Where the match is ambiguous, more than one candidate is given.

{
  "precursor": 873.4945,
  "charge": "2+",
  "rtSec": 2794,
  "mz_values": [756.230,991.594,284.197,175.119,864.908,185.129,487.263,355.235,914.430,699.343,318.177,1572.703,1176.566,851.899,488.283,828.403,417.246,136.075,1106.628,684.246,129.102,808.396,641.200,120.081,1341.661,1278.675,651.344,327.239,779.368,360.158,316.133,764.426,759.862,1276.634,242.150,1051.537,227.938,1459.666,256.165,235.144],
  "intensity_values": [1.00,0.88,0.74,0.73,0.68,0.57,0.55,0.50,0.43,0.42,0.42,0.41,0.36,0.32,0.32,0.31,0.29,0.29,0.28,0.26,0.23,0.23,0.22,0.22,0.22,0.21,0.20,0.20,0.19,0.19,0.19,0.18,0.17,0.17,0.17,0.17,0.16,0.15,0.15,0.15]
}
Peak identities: none made
Top hit: unknown

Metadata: The protein sample was treated with trypsin for digestion. Acquired on Q Exactive.